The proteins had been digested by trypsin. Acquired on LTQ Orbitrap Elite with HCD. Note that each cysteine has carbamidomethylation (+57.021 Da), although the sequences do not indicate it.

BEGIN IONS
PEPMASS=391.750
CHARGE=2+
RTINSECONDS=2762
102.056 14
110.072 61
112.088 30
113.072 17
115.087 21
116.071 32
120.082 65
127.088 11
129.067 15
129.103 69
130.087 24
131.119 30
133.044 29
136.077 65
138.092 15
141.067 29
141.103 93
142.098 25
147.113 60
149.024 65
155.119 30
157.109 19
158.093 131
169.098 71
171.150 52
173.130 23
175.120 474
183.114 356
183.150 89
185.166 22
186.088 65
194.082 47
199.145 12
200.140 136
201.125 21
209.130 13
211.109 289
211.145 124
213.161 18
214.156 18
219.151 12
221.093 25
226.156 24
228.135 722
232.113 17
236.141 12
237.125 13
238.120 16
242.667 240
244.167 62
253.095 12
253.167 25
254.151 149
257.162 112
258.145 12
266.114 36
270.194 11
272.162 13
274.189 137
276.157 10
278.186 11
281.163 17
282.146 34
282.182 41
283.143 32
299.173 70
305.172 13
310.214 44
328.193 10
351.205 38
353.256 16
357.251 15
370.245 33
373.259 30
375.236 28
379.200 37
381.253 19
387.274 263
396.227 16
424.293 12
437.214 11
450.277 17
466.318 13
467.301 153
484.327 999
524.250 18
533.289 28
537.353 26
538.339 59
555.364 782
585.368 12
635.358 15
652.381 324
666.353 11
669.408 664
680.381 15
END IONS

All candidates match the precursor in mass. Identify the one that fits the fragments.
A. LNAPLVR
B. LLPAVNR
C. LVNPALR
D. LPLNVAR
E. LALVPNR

A - LNAPLVR. The b and y ions that match come to 11 for A, 2 for B, 3 for C, 3 for D and 2 for E.

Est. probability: 99%
Fragment matches: 484.327 y4; 555.364 y5; 228.135 b2; 669.408 y6; 175.120 y1; 652.381 y6-NH3; 211.109 b2-NH3; 387.274 y3; 242.667 y4(2+); 467.301 y4-NH3; 274.189 y2; 200.140 a2; 158.093 y1-NH3; 211.145 int(PL); 257.162 y2-NH3; 141.103 int(AP-CO); 183.150 int(PL-CO); 169.098 int(AP); 299.173 b3; 186.088 int(NA); 538.339 y5-NH3; 310.214 int(PLV); 282.182 int(APL); 379.200 b4-NH3; 282.146 b3-NH3; 370.245 y3-NH3; 283.143 int(NAP); 112.088 imm R-NH3; 185.166 int(LV-CO); 381.253 int(APLV); 157.109 y1-H2O; 213.161 int(LV); 281.163 b3-H2O; 396.227 b4; 466.318 y4-H2O; 278.186 y5(2+)